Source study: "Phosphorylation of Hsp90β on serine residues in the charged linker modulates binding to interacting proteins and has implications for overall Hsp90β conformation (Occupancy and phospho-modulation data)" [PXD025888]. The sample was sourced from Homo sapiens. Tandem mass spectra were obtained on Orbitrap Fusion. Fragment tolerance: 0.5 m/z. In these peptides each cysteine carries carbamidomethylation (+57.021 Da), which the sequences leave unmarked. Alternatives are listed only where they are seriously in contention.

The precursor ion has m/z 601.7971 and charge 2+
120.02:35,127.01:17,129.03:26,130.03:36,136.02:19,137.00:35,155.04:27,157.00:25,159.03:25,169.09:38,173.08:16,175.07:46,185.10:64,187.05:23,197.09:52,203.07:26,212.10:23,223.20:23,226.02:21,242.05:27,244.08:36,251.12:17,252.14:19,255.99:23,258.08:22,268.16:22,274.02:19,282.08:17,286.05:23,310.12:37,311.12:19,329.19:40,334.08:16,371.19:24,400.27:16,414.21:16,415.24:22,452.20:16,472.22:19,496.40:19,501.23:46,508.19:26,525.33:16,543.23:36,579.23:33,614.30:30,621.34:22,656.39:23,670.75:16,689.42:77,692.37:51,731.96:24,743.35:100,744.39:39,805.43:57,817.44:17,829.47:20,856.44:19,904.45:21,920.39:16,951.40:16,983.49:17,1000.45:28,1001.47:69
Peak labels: 175.07 a2; 185.10 y1; 203.07 b2; 242.05 b3-H2O; 268.16 y2-H2O; 286.05 y2; 415.24 y3; 472.22 y8++; 501.23 y9++; 543.23 y4; 656.39 y5; 743.35 y6; 744.39 y6 iso1; 856.44 y7; 983.49 y9-NH3; 1000.45 y9 or b10-H2O
Proposed peptide: DSGSISLQETR[+10.0083]
Chance of being right: 0.99
Elemental formula: C41[13C]6H81N11[15N]4O21 | Monoisotopic mass: 1201.5814 Da | Cleavages seen: 9 of 10 | Taxon: Homo sapiens | Measured neutral mass: 1201.580 Da | Stretches of unproven order: D1-S2